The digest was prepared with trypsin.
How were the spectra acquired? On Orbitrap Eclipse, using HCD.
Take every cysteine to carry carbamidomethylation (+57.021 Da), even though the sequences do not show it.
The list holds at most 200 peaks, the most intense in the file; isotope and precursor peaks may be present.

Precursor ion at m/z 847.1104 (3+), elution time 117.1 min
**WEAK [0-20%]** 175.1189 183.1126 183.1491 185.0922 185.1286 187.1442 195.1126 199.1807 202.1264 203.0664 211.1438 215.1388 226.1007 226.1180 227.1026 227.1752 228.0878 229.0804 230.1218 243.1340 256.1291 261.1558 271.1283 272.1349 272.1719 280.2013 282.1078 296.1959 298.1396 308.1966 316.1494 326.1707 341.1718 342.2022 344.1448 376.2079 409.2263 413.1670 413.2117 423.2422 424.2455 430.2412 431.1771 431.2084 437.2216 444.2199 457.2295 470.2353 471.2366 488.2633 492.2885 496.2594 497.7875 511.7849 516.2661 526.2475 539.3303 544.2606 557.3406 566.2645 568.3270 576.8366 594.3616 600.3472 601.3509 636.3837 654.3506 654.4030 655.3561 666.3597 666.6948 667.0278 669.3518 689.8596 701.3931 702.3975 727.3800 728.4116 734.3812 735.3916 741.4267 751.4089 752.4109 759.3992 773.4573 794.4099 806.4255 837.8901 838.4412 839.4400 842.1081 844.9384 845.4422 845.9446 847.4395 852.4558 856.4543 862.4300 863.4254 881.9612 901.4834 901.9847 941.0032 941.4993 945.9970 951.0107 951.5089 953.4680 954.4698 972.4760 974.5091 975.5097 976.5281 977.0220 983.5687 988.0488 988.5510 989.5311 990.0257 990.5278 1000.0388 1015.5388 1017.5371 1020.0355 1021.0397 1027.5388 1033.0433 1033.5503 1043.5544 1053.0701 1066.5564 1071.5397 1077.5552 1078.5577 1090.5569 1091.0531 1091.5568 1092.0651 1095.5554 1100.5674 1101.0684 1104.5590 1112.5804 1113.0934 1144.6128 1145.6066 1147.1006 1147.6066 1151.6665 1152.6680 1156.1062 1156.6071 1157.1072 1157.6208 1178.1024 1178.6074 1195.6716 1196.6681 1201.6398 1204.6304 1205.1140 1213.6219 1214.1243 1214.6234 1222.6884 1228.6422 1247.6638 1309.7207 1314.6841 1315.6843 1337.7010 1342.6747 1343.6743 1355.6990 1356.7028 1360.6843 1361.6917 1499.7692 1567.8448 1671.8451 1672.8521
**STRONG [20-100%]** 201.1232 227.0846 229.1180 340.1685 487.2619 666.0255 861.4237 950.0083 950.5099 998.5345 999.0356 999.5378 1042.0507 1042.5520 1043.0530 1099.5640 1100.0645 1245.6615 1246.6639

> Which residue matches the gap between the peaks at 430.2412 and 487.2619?
It works out to 57.0207, which fits glycine (G) (residue mass 57.0215).

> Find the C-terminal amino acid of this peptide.
That is arginine (R).

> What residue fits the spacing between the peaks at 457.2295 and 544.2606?
Difference 87.0311, in line with serine (S) (residue mass 87.0320).

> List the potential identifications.
LDIDSPPITARN[Deamidated]TGIICTIGPASR
Probability correct: 98%

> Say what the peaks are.
998.5345 (y19 2+) | 999.0356 (y19 2+ iso1) | 229.1180 (b2) | 1042.5520 (y20 2+ iso1) | 950.0083 (y18 2+) | 1042.0507 (y20 2+) | 1245.6615 (y12) | 1099.5640 (y21 2+) | 201.1232 (a2) | 1100.0645 (y21 2+ iso1) | 999.5378 (y19 2+ iso2) | 950.5099 (y18 2+ iso1) | 487.2619 (y5) | 1246.6639 (y12 iso1) | 861.4237 (y8) | 1043.0530 (y20 2+ iso2) | 175.1189 (y1) | 431.1771 (internal DIDS) | 1100.5674 (y21 2+ iso2) | 1156.1062 (y22 2+) | 951.0107 (y18 2+ iso2) | 1156.6071 (y22 2+ iso1) | 316.1494 (internal IDS) | 701.3931 (y7) | 600.3472 (y6) | 974.5091 (y9) | 430.2412 (y4) | 344.1448 (internal DID) | 1360.6843 (y13) | 990.0257 (y19-H2O 2+ iso1) | 990.5278 (y19-H2O 2+ iso2) | 298.1396 (internal IDS-H2O) | 844.9384 (y16 2+) | 1000.0388 (y19 2+ iso3) | 989.5311 (y19-H2O 2+) | 470.2353 (y5-NH3) | 1213.6219 (y23 2+) | 1247.6638 (y12 iso2) | 203.0664 (internal DS) | 901.4834 (y17 2+) | 1091.0531 (y21-NH3 2+) | 862.4300 (y8 iso1) | 1101.0684 (y21 2+ iso3) | 1043.5544 (y20 2+ iso3) | 1144.6128 (y11) | 457.2295 (b4) | 845.4422 (y16 2+ iso1) | 544.2606 (b5) | 342.2022 (b3) | 1214.1243 (y23 2+ iso1) | 1033.5503 (y20-H2O 2+ iso1) | 183.1491 (internal PI-CO) | 308.1966 (internal PPI) | 1157.1072 (y22 2+ iso2) | 794.4099 (y15 2+) | 1033.0433 (y20-H2O 2+) | 975.5097 (y9 iso1) | 1361.6917 (y13 iso1) | 702.3975 (y7 iso1) | 230.1218 (b2 iso1) | 444.2199 (internal TARN[Deamidated]) | 901.9847 (y17 2+ iso1) | 951.5089 (y18 2+ iso3) | 1671.8451 (y16-NH3) | 1090.5569 (y21-H2O 2+) | 1342.6747 (y13-H2O) | 1214.6234 (y23 2+ iso2) | 941.4993 (y18-H2O 2+ iso1) | 211.1438 (internal PI) | 488.2633 (y5 iso1) | 845.9446 (y16 2+ iso2) | 1147.1006 (y22-H2O 2+) | 226.1180 (internal GPA) | 185.0922 (internal SP) | 941.0032 (y18-H2O 2+) | 1343.6743 (y13-H2O iso1) | 202.1264 (a2 iso1) | 413.2117 (y4-NH3) | 1092.0651 (y21-NH3 2+ iso2) | 636.3837 (internal PPITAR) | 187.1442 (internal IT-CO) | 516.2661 (a5) | 199.1807 (internal II-CO) | 471.2366 (y5-NH3 iso1) | 1147.6066 (y22-H2O 2+ iso1) | 1499.7692 (y14-NH3) | 1228.6422 (y12-NH3) | 1091.5568 (y21-NH3 2+ iso1) | 215.1388 (internal IT) | 526.2475 (b5-H2O) | 1205.1140 (y23-NH3 2+) | 1672.8521 (y16-NH3 iso1) | 256.1291 (internal PAS) | 272.1349 (internal RN[Deamidated]) | 1095.5554 (b21-NH3 2+) | 195.1126 (internal PP) | 1145.6066 (y11 iso1) | 601.3509 (y6 iso1) | 227.1752 (internal II) | 539.3303 (internal PITAR)

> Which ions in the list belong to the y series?
y1, y4, y5, y6, y7, y8, y9, y11, y12, y13, y15, y16, y17, y18, y19, y20, y21, y22 and y23.

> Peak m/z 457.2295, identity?
The ion at m/z 457.2295 is b4, corresponding to the first 4 residues (LDID), charge 1+.

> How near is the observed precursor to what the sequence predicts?
Since the calculated m/z is 847.1110, the error works out to -0.7 ppm.